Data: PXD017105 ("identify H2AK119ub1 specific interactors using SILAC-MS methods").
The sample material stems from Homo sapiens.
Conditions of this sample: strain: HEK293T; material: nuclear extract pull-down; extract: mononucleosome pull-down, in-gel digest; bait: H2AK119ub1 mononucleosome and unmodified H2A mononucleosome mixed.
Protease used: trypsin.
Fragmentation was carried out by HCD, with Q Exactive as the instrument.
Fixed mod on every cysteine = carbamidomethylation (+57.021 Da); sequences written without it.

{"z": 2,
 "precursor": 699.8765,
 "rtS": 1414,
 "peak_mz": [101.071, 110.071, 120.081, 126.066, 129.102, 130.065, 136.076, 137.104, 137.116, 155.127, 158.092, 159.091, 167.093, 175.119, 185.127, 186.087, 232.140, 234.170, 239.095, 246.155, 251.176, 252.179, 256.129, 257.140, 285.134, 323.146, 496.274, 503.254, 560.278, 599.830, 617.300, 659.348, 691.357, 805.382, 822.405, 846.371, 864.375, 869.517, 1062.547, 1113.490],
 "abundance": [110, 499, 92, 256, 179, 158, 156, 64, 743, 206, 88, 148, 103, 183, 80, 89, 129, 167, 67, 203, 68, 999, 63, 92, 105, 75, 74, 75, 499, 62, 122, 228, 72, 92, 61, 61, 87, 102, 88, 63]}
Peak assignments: 155.127 y_1, 252.179 y_2, 1062.547 y_10, 599.830 y_11 2+, 864.375 b_8, 137.116 y_1-H2O, 234.170 y_2-H2O, 846.371 b_8-H2O, 691.357 precursor-NH3 2+, 496.274 internal-PDIAV
Possible identities:
  EAK[+8.0142]GEEPDIAVPK[+8.0142] (75%)
Neutral mass: 1397.738 Da